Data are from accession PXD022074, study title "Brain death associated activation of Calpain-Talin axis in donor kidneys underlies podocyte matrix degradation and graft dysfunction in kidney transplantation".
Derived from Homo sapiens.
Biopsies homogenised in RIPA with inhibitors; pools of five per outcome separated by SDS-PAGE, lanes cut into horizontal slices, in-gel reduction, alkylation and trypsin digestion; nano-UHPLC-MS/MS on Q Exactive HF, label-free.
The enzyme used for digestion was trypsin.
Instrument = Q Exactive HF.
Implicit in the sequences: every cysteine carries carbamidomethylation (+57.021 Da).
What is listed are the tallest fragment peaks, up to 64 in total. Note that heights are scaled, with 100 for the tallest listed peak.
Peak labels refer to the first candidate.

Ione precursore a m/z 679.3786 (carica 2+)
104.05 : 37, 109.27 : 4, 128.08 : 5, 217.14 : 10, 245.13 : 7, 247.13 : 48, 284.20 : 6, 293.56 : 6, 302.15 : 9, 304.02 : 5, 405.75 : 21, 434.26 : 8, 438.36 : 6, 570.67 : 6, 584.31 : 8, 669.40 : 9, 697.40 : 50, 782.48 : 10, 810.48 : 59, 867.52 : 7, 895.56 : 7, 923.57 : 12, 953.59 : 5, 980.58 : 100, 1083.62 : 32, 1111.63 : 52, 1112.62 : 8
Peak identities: immonium M at 104.05, internal ML-CO at 217.14, internal ML at 245.13, y2 at 247.13, internal LLG at 284.20, internal LGM at 302.15, b7^2+ at 405.75, b5 at 584.31, a6 at 669.40, b6 at 697.40, a7 at 782.48, b7 at 810.48, b8 at 923.57, b9 at 980.58, b10 at 1111.63
Candidate: NRELAILLGMLD
Conf.: 99%
Modifications: none
Monoisotopic mass: 1356.7435 Da
Matched intensity: 81%
Backbone bonds with an ion: 6 of 11
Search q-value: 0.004
Source protein: Peroxiredoxin-6 (PRDX6, P30041)
Taxon: Homo sapiens
Neutral mass: 1356.743 Da
Specificity: one end was not made by the enzyme